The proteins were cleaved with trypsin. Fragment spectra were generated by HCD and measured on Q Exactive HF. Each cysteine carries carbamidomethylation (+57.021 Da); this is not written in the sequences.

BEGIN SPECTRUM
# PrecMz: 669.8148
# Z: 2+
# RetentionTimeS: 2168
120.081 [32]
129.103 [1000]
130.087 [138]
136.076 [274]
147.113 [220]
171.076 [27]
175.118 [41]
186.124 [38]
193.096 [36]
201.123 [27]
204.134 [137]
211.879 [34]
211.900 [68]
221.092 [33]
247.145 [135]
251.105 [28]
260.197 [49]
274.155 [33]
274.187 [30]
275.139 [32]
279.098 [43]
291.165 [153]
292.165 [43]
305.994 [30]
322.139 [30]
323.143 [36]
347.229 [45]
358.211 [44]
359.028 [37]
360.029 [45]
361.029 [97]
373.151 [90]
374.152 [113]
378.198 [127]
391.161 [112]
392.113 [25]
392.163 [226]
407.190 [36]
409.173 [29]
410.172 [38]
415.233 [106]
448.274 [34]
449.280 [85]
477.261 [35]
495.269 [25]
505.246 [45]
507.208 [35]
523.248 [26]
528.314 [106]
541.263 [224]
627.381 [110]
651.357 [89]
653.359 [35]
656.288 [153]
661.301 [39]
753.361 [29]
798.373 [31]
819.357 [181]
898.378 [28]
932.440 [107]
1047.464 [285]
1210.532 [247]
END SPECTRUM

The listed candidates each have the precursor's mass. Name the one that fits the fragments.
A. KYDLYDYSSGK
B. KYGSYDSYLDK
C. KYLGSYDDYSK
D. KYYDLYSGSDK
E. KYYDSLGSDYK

Answer: A
In terms of matched b and y ions, the counts are 14 for A, 4 for B, 4 for C, 5 for D and 4 for E.

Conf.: 0.99
Peak labels: y1-H2O at 129.103; y1-NH3 at 130.087; imm Y at 136.076; y1 at 147.113; y2-H2O at 186.124; y2 at 204.134; internal YS at 251.105; b2-H2O at 274.155; b2-NH3 at 275.139; internal YD at 279.098; y3 at 291.165; b2 at 292.165; y4 at 378.198; b3 at 407.190; y7 2+ at 410.172; internal DLYD at 507.208; y5-H2O at 523.248; y5 at 541.263; y6 at 656.288; precursor-NH3 2+ at 661.301; b6 at 798.373; y7 at 819.357; y8 at 932.440; y9 at 1047.464; y10 at 1210.532